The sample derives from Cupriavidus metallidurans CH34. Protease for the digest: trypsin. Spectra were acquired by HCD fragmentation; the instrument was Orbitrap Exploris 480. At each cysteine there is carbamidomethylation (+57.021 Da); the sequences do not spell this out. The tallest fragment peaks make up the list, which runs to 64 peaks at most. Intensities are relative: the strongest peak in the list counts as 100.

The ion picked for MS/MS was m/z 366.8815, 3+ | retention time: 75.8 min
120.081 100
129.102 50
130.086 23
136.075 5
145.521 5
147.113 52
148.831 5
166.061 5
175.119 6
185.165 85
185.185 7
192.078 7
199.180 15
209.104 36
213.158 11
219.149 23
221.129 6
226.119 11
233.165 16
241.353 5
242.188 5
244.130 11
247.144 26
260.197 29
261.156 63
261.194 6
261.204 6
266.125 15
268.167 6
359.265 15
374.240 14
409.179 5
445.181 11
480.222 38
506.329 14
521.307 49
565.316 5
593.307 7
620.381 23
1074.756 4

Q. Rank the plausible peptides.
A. AHGVDIFVIK
Confidence in the match: very high
Close rivals: n/a

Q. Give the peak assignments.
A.
- y1, 147.11
- y2, 260.20
- y3, 359.27
- y4, 506.33
- b2, 209.10
- b3, 266.13
- b5, 480.22
- b6, 593.31
- y1-H2O, 129.10
- y1-NH3, 130.09
- y2-H2O, 242.19
- imm. F, 120.08

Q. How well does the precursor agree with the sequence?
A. theoretical_mz=366.8817; error=-0.6 ppm.

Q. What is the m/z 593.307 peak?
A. The signal at m/z 593.307 is annotated b6: the first 6 residues (AHGVDI), charge 1+.